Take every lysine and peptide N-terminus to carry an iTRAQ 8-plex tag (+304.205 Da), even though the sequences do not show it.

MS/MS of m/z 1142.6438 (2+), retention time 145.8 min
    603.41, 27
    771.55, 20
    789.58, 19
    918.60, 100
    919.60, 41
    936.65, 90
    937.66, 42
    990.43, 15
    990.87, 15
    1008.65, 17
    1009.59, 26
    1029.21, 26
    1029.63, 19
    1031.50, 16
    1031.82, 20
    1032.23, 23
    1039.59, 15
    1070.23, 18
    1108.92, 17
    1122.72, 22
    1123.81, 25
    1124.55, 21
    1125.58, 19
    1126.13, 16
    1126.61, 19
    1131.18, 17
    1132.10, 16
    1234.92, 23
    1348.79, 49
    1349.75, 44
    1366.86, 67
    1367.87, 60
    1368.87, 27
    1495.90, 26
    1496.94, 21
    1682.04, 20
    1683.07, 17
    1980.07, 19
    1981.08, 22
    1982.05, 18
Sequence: AAGVSVEPFWPGLFAK (very likely)
Elemental formula: C96[13C]14H166N24[15N]2O26
Theoretical neutral mass: 2283.2877 Da
Precursor error: -6.4 ppm
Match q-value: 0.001
Protein: Large ribosomal subunit protein P1 (Rplp1, P47955)
Organism: Mus musculus
Neutral mass: 2283.273 Da
Labelled peaks:
ion	m/z
b4	603.41
b6-18	771.55
b6	789.58
b7	918.60
b7 13C	919.60
y6	936.65
y6 13C	937.66
y7	1122.72
b10	1348.79
b10 13C	1349.75
y9	1366.86
y9 13C	1367.87
y10	1495.90
y10 13C	1496.94
y12	1682.04
y12 13C	1683.07

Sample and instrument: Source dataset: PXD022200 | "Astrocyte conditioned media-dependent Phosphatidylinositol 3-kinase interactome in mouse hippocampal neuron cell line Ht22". This sample is of Mus musculus origin. Recorded for this sample: strain: Ht22; material: cells; extract: PI3K p85 immunoprecipitate; mixed channels: astrocyte conditioned media x3, cell-free media x3, blocking-peptide negative control. For digestion, trypsin was used. Fragment spectra were generated by CID and measured on Orbitrap Fusion. Fragment masses are of low resolution, good to about 0.5 m/z.